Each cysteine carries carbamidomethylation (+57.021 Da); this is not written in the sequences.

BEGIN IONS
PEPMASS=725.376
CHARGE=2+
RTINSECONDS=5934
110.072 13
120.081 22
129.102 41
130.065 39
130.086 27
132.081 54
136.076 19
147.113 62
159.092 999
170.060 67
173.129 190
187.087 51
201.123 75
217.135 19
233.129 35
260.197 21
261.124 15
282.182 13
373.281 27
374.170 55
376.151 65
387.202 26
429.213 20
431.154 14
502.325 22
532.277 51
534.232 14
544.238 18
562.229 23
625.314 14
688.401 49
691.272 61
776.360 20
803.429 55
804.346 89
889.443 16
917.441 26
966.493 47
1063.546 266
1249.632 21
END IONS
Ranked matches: {"SLWPYDWELIK": 0.99}
Calculated mass: 1448.7340 Da
Bond coverage: 9 of 10
Protein: 2-oxoisovalerate dehydrogenase complex, E1 component, beta subunit (MXAN_4565, Q1D3P0)
Position in protein: 261-271
Species: Myxococcus xanthus
Neutral mass: 1448.737 Da
Marked peaks: y1-H2O (129.102), y1-NH3 (130.086), Y immonium (136.076), y1 (147.113), W immonium (159.092), a2 (173.129), b2 (201.123), int PY-CO (233.129), y2 (260.197), int PY (261.124), y3 (373.281), int PYD (376.151), b3 (387.202), int WEL (429.213), int DWE (431.154), y4 (502.325), y8++ (532.277), int DWEL (544.238), int WPYD (562.229), y9++ (625.314), y5 (688.401), int PYDWE (691.272), y6 (803.429), y7 (966.493), y8 (1063.546), y9 (1249.632)

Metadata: The sample analysed here came from Myxococcus xanthus DK 1622. Sample conditions: strain: DK1622 derivative. Cleavage enzyme: trypsin. Spectra from Q Exactive.